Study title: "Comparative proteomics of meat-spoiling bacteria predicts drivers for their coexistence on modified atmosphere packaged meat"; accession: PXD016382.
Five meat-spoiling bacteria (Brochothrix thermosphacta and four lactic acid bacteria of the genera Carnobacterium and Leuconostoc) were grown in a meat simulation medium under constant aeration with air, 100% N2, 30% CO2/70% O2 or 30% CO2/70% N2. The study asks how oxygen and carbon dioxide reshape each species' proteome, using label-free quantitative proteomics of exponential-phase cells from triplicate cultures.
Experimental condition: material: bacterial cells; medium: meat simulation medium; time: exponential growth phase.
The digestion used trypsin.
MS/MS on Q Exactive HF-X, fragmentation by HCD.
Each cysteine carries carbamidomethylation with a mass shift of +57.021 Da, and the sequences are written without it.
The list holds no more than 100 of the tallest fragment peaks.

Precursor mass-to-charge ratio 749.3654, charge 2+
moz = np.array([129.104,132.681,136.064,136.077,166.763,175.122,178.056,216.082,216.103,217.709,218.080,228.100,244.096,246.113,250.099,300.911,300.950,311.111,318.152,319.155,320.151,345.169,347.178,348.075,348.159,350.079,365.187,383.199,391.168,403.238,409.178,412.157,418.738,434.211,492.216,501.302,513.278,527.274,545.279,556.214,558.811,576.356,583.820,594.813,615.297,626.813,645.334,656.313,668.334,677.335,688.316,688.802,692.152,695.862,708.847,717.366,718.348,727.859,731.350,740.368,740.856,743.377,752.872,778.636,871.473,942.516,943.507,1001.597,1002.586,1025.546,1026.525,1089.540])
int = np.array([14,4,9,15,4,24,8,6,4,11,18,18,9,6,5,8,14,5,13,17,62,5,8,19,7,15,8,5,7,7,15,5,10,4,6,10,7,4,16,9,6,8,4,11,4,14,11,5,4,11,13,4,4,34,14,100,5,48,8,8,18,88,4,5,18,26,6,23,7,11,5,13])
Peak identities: {"175.12": "y1", "403.24": "y3", "743.38": "y6", "871.47": "y7", "942.52": "y8", "1089.54": "y9", "545.28": "y9++", "626.81": "y10++", "677.34": "y11++", "246.11": "b2", "409.18": "b3", "556.21": "b4", "1025.55": "y9-CH4SO", "513.28": "y9-CH4SO++", "594.81": "y10-CH4SO++", "645.33": "y11-CH4SO++", "668.33": "y11-H2O++", "228.10": "b2-H2O", "391.17": "b3-H2O", "492.22": "b4-CH4SO", "717.37": "prec-CH4SO++", "740.37": "prec-H2O++", "740.86": "prec-NH3++", "347.18": "internal M(ox)AK", "412.16": "internal TYM(ox)", "136.08": "Imm-Y"}
Peptide call: (carb)-TTYM(ox)AKPNEVER (confidence 85%)
Mods: carbamylation on the N-terminus and oxidation on M4 | Molecular formula: C62H100N18O23S | Theoretical neutral mass: 1496.6929 Da | Precursor mass error: +15.5 ppm | Matched intensity: 48% | Neutral mass: 1496.716 Da